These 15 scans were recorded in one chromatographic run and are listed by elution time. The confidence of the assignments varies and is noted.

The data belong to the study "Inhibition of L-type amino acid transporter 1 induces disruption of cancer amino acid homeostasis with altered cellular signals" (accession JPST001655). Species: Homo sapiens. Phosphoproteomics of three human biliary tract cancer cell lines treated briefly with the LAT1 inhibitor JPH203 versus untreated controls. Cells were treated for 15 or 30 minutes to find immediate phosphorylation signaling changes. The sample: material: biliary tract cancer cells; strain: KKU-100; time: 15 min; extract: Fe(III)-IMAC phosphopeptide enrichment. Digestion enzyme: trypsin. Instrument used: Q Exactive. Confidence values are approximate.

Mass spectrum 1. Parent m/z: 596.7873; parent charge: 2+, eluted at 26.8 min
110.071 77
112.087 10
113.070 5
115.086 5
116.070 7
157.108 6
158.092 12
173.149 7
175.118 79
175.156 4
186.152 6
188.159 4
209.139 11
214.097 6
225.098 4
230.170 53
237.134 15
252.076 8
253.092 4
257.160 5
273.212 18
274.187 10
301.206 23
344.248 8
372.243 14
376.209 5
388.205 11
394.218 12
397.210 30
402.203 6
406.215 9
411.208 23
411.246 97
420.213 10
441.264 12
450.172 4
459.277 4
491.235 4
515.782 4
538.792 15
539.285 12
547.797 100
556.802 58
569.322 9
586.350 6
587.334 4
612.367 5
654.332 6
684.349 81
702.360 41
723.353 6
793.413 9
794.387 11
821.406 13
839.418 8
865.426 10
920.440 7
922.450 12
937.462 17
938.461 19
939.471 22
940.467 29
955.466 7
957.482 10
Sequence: [TMT6plex]-AAS[Phospho]QDHVR
Match confidence: 0.99
Also possible: -
Fragment matches:
- y1, 175.118
- y2, 274.187
- y3, 411.246
- y5, 654.332
- b1, 301.206
- b2, 372.243
- y1-18, 157.108
- y1-17, 158.092
- y2-17, 257.160
- y3-17, 394.218
- y6-98, 723.353
- y7-98, 794.387
- b3-98, 441.264
- b4-98, 569.322
- b5-98, 684.349
- b6-98, 821.406
- b6-98(2+), 411.208
- a1, 273.212
- a2, 344.248
- precursor-98(2+), 547.797
- internal-HV-28, 209.139
- internal-DH-28, 225.098
- internal-HV, 237.134
- internal-DH, 253.092
- immonium H, 110.071
- immonium R-17, 112.087
- whole tag, 230.170

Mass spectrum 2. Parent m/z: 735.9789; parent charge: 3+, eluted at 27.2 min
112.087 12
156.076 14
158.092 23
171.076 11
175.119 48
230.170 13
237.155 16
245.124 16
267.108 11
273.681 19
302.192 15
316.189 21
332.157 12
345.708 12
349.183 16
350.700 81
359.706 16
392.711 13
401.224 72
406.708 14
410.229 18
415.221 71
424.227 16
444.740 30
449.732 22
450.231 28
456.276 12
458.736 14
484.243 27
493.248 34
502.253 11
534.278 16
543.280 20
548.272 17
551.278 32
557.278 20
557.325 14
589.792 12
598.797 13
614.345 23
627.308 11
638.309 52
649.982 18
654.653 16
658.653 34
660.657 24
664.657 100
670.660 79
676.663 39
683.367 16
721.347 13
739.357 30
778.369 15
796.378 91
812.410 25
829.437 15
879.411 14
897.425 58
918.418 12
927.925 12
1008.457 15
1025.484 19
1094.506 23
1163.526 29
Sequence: [TMT6plex]-SRTGS[Phospho]ESS[Phospho]QTGTSTTSSR
Match confidence: 0.85
Also possible: [TMT6plex]-SRTGSES[Phospho]S[Phospho]QTGTSTTSSR - 0.10
Fragment matches for the leading candidate:
- y1, 175.119
- y3, 349.183
- y4, 450.231
- y5, 551.278
- y6, 638.309
- y7, 739.357
- y8, 796.378
- y9, 897.425
- y10, 1025.484
- b2(2+), 237.155
- b4(2+), 316.189
- y1-17, 158.092
- y2-17, 245.124
- y3-17, 332.157
- y7-18, 721.347
- y8-18, 778.369
- y9-18, 879.411
- y10-17, 1008.457
- y11-98, 1094.506
- b2-17, 456.276
- b3-17, 557.325
- b4-17, 614.345
- b5-98(2+), 350.700
- b6-98, 829.437
- b6-98(2+), 415.221
- b7-98(2+), 458.736
- immonium R-17, 112.087
- whole tag, 230.170

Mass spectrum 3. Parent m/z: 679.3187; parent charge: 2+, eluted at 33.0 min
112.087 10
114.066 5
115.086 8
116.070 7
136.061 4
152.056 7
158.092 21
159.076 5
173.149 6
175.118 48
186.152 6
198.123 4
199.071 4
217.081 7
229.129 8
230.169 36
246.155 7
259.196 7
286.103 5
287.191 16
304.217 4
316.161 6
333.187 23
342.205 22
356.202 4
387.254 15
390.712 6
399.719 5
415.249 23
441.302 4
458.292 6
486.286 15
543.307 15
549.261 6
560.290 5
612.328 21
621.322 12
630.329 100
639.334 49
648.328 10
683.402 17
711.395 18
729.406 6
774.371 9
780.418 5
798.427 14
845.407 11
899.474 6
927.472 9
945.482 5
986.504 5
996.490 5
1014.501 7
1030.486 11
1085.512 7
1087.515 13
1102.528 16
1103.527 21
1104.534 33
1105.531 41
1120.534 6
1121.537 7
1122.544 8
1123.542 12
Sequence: [TMT6plex]-GQAGS[Phospho]VSESAR
Match confidence: 0.95
Also possible: -
Fragment matches:
- y1, 175.118
- y2, 246.155
- y3, 333.187
- y5, 549.261
- y6, 648.328
- b1, 287.191
- b2, 415.249
- b3, 486.286
- b4, 543.307
- y1-17, 158.092
- y2-17, 229.129
- y3-17, 316.161
- y8-98, 774.371
- y9-98, 845.407
- b5-98, 612.328
- b6-98, 711.395
- b7-98, 798.427
- b8-98, 927.472
- b9-98, 1014.501
- a1, 259.196
- a2, 387.254
- a3, 458.292
- precursor-98(2+), 630.329
- internal-SA, 159.076
- internal-SE-18, 199.071
- internal-SE, 217.081
- immonium R-17, 112.087
- whole tag, 230.169

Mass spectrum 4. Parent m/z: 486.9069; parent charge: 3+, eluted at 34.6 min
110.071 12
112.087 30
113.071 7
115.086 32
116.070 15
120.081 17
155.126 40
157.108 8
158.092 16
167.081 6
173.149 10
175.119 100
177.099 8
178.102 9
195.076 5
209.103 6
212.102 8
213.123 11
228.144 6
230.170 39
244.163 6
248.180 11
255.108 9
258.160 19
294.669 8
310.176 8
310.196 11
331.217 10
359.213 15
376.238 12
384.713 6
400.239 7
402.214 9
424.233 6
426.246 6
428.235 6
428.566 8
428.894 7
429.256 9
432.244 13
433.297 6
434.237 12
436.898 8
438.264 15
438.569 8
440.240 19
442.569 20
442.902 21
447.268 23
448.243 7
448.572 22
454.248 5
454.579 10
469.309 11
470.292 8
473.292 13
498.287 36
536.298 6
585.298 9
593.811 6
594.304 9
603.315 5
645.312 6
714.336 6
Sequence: [TMT6plex]-ERPSS[Phospho]FRDR
Match confidence: 0.55
Also possible: [TMT6plex]-ERPS[Phospho]SFRDR - 0.40
Fragment matches for the leading candidate:
- y1, 175.119
- b1, 359.213
- b2(2+), 258.160
- b7(2+), 585.298
- y1-18, 157.108
- y1-17, 158.092
- y3-18, 428.235
- b2-17, 498.287
- b5-98(2+), 384.713
- b7-98(2+), 536.298
- b8-98(2+), 593.811
- a1, 331.217
- precursor-98(3+), 454.248
- immonium R-17, 112.087
- immonium F, 120.081
- whole tag, 230.170

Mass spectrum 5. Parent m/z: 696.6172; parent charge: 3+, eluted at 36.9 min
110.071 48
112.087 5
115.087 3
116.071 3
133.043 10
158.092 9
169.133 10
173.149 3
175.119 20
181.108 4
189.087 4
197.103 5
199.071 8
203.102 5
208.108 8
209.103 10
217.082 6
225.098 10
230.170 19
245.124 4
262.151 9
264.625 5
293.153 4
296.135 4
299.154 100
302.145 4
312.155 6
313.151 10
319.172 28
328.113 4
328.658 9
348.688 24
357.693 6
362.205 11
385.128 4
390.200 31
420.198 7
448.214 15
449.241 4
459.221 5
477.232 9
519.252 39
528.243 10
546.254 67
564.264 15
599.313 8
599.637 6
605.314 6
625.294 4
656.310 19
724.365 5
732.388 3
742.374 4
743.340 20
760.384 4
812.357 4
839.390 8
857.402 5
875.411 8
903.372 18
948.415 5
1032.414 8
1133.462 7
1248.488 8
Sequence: [TMT6plex]-C[Carbamidomethyl]SS[Phospho]PVDTEC[Carbamidomethyl]SHAEGSR
Match confidence: 0.85
Also possible: [TMT6plex]-C[Carbamidomethyl]SSPVDT[Phospho]EC[Carbamidomethyl]SHAEGSR - 0.10
Fragment matches for the leading candidate:
- y1, 175.119
- y2, 262.151
- y3, 319.172
- y4, 448.214
- y5, 519.252
- y6, 656.310
- y6(2+), 328.658
- y7, 743.340
- y8, 903.372
- y9, 1032.414
- y10, 1133.462
- y11, 1248.488
- b1, 390.200
- b2, 477.232
- y1-17, 158.092
- y2-17, 245.124
- y3-17, 302.145
- b2-18, 459.221
- b3-98, 546.254
- b5-98, 742.374
- b6-98, 857.402
- a1, 362.205
- a2, 449.241
- internal-HA-28, 181.108
- internal-DT-28, 189.087
- internal-SH-28, 197.103
- internal-DT-18, 199.071
- internal-HA, 209.103
- internal-DT, 217.082
- internal-SH, 225.098
- internal-SHA, 296.135
- internal-PVD, 312.155
- internal-C[Carbamidomethyl]SH, 385.128
- immonium H, 110.071
- immonium R-17, 112.087
- immonium C(cam), 133.043
- whole tag, 230.170

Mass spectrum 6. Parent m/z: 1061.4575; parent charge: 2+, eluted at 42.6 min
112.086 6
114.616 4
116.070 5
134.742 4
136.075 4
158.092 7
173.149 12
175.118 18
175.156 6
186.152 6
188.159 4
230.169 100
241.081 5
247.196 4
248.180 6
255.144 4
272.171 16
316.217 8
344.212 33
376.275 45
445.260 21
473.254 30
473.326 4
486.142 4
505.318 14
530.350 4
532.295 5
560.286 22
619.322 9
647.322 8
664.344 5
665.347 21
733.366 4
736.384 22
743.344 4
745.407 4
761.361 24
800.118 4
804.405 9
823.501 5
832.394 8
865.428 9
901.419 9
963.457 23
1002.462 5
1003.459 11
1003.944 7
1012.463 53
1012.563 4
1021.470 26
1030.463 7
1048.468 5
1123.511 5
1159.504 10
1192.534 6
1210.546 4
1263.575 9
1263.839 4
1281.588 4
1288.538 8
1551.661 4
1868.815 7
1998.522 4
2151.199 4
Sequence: [TMT6plex]-NESSNAS[Phospho]EEEAC[Carbamidomethyl]EK[TMT6plex]
Match confidence: 0.99
Also possible: -
Fragment matches:
- y1, 376.275
- y2, 505.318
- y3, 665.347
- y4, 736.384
- y5, 865.428
- y7, 1123.511
- b1, 344.212
- b2, 473.254
- b3, 560.286
- b4, 647.322
- b5, 761.361
- b6, 832.394
- y8-98, 1192.534
- y9-98, 1263.575
- b5-18, 743.344
- b7-98, 901.419
- b8-98, 1030.463
- b9-98, 1159.504
- b10-98, 1288.538
- a1, 316.217
- a2, 445.260
- a3, 532.295
- a4, 619.322
- a5, 733.366
- a6, 804.405
- precursor-98(2+), 1012.463
- whole tag, 230.169

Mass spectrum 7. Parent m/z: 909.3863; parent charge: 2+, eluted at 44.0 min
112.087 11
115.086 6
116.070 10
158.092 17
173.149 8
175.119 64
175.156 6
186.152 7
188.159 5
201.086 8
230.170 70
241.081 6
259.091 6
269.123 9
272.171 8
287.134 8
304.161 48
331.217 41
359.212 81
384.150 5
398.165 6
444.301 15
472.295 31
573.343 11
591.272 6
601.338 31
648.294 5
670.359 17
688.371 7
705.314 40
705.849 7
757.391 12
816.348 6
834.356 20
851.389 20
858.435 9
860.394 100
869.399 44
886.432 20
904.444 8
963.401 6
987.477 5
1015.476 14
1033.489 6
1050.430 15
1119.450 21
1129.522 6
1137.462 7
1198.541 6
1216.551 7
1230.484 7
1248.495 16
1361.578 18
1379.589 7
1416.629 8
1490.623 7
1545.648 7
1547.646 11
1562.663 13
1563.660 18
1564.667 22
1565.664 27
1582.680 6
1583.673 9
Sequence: [TMT6plex]-ELES[Phospho]SEEGGSAEER
Match confidence: 0.60
Also possible: [TMT6plex]-ELESS[Phospho]EEGGSAEER - 0.40
Fragment matches for the leading candidate:
- y1, 175.119
- y2, 304.161
- y5, 591.272
- y6, 648.294
- y7, 705.314
- y8, 834.356
- y9, 963.401
- y10, 1050.430
- b1, 359.212
- b2, 472.295
- b3, 601.338
- y1-17, 158.092
- y2-17, 287.134
- y8-18, 816.348
- y11-98, 1119.450
- y12-98, 1248.495
- y13-98, 1361.578
- b4-98, 670.359
- b5-98, 757.391
- b6-98, 886.432
- b7-98, 1015.476
- b9-98, 1129.522
- b10-98, 1216.551
- b12-98, 1416.629
- a1, 331.217
- a2, 444.301
- a3, 573.343
- precursor-98(2+), 860.394
- internal-AE, 201.086
- internal-EE-18, 241.081
- internal-EE, 259.091
- immonium R-17, 112.087
- whole tag, 230.170

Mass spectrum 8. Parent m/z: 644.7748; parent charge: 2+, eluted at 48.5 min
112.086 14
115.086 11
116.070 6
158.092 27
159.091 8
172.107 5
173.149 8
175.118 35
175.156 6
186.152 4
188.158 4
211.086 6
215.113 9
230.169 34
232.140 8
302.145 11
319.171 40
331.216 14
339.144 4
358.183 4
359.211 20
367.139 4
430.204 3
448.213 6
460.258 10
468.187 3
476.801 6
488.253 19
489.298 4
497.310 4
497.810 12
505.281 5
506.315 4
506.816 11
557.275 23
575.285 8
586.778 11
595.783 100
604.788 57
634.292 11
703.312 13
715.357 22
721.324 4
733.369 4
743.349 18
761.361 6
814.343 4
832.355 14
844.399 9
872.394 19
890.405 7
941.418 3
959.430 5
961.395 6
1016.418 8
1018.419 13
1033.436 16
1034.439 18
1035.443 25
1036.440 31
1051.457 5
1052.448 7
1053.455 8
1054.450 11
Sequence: [TMT6plex]-EES[Phospho]WESGR
Match confidence: 0.99
Also possible: -
Fragment matches:
- y1, 175.118
- y2, 232.140
- y3, 319.171
- y4, 448.213
- y5, 634.292
- b1, 359.211
- b2, 488.253
- y1-17, 158.092
- y2-17, 215.113
- y3-17, 302.145
- y4-18, 430.204
- y6-98, 703.312
- y7-98, 832.355
- b3-98, 557.275
- b4-98, 743.349
- b5-98, 872.394
- b6-98, 959.430
- a1, 331.216
- a2, 460.258
- precursor-98(2+), 595.783
- immonium R-17, 112.086
- immonium W, 159.091
- whole tag, 230.169

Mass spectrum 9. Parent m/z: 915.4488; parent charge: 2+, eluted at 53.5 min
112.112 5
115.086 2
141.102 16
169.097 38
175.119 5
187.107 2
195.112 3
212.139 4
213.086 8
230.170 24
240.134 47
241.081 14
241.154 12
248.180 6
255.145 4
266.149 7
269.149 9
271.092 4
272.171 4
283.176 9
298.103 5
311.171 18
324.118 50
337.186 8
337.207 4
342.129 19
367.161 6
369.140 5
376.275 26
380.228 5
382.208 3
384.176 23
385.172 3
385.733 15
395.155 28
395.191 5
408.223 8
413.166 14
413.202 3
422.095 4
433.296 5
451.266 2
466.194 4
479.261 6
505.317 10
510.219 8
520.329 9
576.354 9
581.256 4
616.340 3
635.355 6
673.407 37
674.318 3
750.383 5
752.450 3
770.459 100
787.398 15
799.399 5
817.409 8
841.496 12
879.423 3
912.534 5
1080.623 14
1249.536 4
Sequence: [Acetyl]-S[Phospho]ETAPAAPAAAPPAEK[TMT6plex]
Match confidence: 0.85
Also possible: [Acetyl]-SET[Phospho]APAAPAAAPPAEK[TMT6plex] - 0.10
Fragment matches for the leading candidate:
- y1, 376.275
- y2, 505.317
- y3, 576.354
- y4, 673.407
- y5, 770.459
- y6, 841.496
- y7, 912.534
- y9, 1080.623
- y5-18, 752.450
- b2-98, 241.081
- b3-98, 342.129
- b3-18, 422.095
- b4-98, 413.166
- b5-98, 510.219
- b6-98, 581.256
- internal-APA, 240.134
- internal-APP, 266.149
- internal-APAA, 311.171
- internal-PAAP, 337.186
- internal-PPAE, 395.191
- internal-PAAPA, 408.223
- internal-PAAPAA, 479.261
- whole tag, 230.170

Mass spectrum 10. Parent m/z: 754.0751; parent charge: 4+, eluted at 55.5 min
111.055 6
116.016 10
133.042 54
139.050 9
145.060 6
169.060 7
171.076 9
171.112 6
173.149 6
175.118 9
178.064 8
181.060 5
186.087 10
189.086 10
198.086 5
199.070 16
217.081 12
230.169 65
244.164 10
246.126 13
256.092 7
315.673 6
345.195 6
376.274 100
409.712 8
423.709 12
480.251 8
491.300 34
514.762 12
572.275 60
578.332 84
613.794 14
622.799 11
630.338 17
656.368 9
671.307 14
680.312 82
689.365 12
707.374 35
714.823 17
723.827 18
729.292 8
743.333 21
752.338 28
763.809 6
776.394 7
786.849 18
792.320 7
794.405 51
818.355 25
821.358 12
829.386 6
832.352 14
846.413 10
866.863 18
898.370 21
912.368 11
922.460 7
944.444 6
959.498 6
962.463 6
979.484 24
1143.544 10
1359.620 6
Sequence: [TMT6plex]-ERDSELS[Phospho]DTDSGC[Carbamidomethyl]C[Carbamidomethyl]LGQSESDK[TMT6plex]
Match confidence: 0.98
Also possible: -
Fragment matches:
- y1, 376.274
- y2, 491.300
- y3, 578.332
- y4, 707.374
- y5, 794.405
- y6, 922.460
- y7, 979.484
- b3, 630.338
- b3(2+), 315.673
- b5, 846.413
- b5(2+), 423.709
- b6, 959.498
- b6(2+), 480.251
- y4-18, 689.365
- y5-18, 776.394
- y7-17, 962.463
- b5-17, 829.386
- b7-98(2+), 514.762
- b8-98, 1143.544
- b8-98(2+), 572.275
- b9-98(2+), 622.799
- b10-98, 1359.620
- b10-98(2+), 680.312
- b11-98(2+), 723.827
- b11-18(2+), 763.809
- b12-98(2+), 752.338
- b12-18(2+), 792.320
- b13-98(2+), 832.352
- b14-98(2+), 912.368
- internal-SG, 145.060
- internal-LG, 171.112
- internal-GQ, 186.087
- internal-SE-28, 189.086
- internal-SE-18, 199.070
- internal-SE, 217.081
- immonium C(cam), 133.042
- whole tag, 230.169

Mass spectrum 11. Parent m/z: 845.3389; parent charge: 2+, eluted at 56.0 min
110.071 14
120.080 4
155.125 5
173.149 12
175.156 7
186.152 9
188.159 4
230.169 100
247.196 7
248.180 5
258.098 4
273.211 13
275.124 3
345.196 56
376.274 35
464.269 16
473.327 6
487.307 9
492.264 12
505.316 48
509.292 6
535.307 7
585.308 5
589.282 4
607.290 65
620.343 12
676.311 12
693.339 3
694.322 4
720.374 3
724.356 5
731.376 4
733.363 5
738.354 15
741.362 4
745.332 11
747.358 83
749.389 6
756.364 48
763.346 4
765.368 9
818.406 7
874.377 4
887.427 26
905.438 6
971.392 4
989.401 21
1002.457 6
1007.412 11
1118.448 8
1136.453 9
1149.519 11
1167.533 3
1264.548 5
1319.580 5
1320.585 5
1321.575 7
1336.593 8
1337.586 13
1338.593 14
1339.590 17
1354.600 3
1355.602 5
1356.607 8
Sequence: [TMT6plex]-DFDS[Phospho]S[Phospho]EDEK[TMT6plex]
Match confidence: 0.99
Also possible: -
Fragment matches:
- y1, 376.274
- y2, 505.316
- y3, 620.343
- y4, 749.389
- b1, 345.196
- b2, 492.264
- b3, 607.290
- y2-18, 487.307
- y4-18, 731.376
- y5-98, 818.406
- b3-18, 589.282
- b4-98, 676.311
- a2, 464.269
- immonium F, 120.080
- whole tag, 230.169

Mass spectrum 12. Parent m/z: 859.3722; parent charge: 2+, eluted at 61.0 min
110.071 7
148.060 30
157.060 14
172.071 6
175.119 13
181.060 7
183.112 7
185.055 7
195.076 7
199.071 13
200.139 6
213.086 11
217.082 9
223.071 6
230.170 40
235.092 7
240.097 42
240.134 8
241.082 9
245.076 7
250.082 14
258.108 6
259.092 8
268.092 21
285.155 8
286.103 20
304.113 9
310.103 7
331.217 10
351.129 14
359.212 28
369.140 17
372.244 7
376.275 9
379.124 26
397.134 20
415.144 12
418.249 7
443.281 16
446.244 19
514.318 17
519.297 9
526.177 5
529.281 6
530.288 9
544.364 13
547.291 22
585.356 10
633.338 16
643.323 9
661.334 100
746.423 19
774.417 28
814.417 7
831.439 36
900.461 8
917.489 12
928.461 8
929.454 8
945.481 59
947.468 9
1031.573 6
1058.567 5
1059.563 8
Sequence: [TMT6plex]-ESTNLGNLEES[Phospho]SE
Match confidence: 0.55
Also possible: [TMT6plex]-ESTNLGNLEESS[Phospho]E - 0.45
Fragment matches for the leading candidate:
- y1, 148.060
- y2, 235.092
- b1, 359.212
- b2, 446.244
- b3, 547.291
- b4, 661.334
- b5, 774.417
- b6, 831.439
- b7, 945.481
- b8, 1058.567
- y2-18, 217.082
- y3-98, 304.113
- b3-18, 529.281
- b4-18, 643.323
- b6-17, 814.417
- b7-17, 928.461
- a1, 331.217
- a2, 418.249
- a3, 519.297
- a4, 633.338
- a5, 746.423
- a7, 917.489
- internal-GN, 172.071
- internal-EE-18, 241.082
- internal-EE, 259.092
- internal-NLG, 285.155
- whole tag, 230.170

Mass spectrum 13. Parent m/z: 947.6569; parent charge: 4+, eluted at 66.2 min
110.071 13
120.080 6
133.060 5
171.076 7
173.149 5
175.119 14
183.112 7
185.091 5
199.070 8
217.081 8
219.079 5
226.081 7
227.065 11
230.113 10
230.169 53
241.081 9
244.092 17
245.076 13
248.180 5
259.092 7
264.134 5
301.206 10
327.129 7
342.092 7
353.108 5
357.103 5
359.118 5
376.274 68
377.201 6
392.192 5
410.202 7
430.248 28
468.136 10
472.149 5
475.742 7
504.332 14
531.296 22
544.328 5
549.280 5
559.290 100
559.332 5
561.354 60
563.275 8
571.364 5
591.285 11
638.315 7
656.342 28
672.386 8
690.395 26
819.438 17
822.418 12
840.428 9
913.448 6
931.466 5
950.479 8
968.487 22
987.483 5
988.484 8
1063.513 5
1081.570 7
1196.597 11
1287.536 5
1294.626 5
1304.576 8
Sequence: [TMT6plex]-AEEPPSQLDQDTQVQDMDEGS[Phospho]DDEEEGQK[TMT6plex]
Match confidence: 0.80
Also possible: [TMT6plex]-AEEPPSQLDQDT[Phospho]QVQDMDEGSDDEEEGQK[TMT6plex] - 0.20
Fragment matches for the leading candidate:
- y1, 376.274
- y2, 504.332
- y3, 561.354
- y4, 690.395
- y5, 819.438
- y7, 1063.513
- b1, 301.206
- b2, 430.248
- b3, 559.290
- b4, 656.342
- b6, 840.428
- b7, 968.487
- b8, 1081.570
- b9, 1196.597
- y3-17, 544.328
- y4-18, 672.386
- y10-98, 1304.576
- b6-18, 822.418
- b7-18, 950.479
- a3, 531.296
- internal-PS, 185.091
- internal-DT-18, 199.070
- internal-DT, 217.081
- internal-DE-18, 227.065
- internal-TQ, 230.113
- internal-EE-18, 241.081
- internal-DQ, 244.092
- internal-DE, 245.076
- internal-EE, 259.092
- internal-DQD, 359.118
- internal-PPSQ, 410.202
- internal-PPSQLD, 638.315
- whole tag, 230.169

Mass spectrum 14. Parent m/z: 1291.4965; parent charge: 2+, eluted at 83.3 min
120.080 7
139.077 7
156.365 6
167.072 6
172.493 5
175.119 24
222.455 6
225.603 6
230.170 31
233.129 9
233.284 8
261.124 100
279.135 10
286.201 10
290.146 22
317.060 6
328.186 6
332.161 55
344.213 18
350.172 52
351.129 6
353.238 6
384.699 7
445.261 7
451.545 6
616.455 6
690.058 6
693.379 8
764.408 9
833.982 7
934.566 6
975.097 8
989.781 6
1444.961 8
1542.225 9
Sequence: [TMT6plex]-NTFTAWS[Phospho]DEES[Phospho]DYEIDDR
Match confidence: 0.40
Also possible: [TMT6plex]-NTFTAWS[Phospho]DEESDY[Phospho]EIDDR - 0.30; [TMT6plex]-NTFTAWSDEES[Phospho]DY[Phospho]EIDDR - 0.15
Fragment matches for the leading candidate:
- y1, 175.119
- y2, 290.146
- b1, 344.213
- b2, 445.261
- b4, 693.379
- b5, 764.408
- immonium F, 120.080
- whole tag, 230.170

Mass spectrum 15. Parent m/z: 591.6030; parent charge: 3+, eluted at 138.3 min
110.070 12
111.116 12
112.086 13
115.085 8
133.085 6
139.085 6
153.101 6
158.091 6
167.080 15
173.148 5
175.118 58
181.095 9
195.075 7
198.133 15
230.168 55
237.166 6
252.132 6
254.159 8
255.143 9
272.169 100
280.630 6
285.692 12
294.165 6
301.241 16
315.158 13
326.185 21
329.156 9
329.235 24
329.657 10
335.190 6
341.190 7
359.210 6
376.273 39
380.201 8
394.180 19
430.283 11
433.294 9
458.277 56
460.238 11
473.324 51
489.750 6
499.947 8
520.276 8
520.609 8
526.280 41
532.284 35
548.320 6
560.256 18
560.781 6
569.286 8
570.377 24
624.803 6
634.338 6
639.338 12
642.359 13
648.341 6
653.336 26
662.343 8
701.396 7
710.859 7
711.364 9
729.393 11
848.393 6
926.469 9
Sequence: [TMT6plex]-VEPSSQS[Phospho]PGRS[Phospho]PR
Match confidence: 0.95
Also possible: -
Fragment matches:
- y1, 175.118
- y2, 272.169
- b1, 329.235
- b2, 458.277
- b4, 642.359
- b5, 729.393
- y1-17, 158.091
- y2-18, 254.159
- y2-17, 255.143
- y3-98, 341.190
- y6-98(2+), 326.185
- b7-98, 926.469
- a1, 301.241
- a2, 430.283
- a5, 701.396
- immonium R-17, 112.086
- whole tag, 230.168